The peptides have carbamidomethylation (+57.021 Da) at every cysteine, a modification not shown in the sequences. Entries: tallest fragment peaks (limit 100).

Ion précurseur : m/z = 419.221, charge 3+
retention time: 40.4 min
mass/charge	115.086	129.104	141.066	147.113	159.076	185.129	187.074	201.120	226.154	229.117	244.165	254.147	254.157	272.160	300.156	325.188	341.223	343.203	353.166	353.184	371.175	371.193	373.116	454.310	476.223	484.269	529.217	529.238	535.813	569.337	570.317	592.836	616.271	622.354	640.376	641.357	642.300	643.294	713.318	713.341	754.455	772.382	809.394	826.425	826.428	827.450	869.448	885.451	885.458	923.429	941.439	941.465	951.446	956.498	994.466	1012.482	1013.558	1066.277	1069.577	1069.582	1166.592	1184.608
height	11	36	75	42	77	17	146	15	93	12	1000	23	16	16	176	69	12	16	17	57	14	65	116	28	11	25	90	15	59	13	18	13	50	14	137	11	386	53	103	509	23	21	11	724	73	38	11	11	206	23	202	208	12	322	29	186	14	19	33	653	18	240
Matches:
1) ADLALRPCDPK [99%]
Modified residues: only the fixed ones
Formula: C53H90N16O17S
Protein: BRO1 domain and CAAX motif containing (D915_006907, A0A4E0R3D7)
Location: 226-236
Taxon: Fasciola hepatica
Observed mass: 1254.641 Da
Residues the ladder does not order: P7-D9
Peaks accounted for: y1 at 147.113, y2 at 244.165, y5 at 616.271, y6 at 772.382, y7 at 885.458, y8 at 956.498, y9 at 1069.582, y10 at 1184.608, b2 at 187.074, b3 at 300.156, b4 at 371.193, b5 at 484.269, b6 at 640.376, b9 at 1012.482, y2-18 at 226.154, y10-18 at 1166.592, b4-18 at 353.184, b9-18 at 994.466, a2 at 159.076, a3 at 272.160, internal LA at 185.129, internal DL at 229.117, internal PCD at 373.116, internal RPCD at 529.217

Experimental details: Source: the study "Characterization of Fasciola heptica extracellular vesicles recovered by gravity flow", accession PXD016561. The analysed material came from Fasciola hepatica. Extracellular vesicles from 5 h adult worm excretory-secretory culture, concentrated by gravity flow dialysis (1000 kDa) and 0.2 µm filtered; in-solution trypsin digestion, C18 stage tip, nanoLC-ESI-MS/MS on Orbitrap Fusion, Mascot/Scaffold search. The peptides result from digestion with trypsin.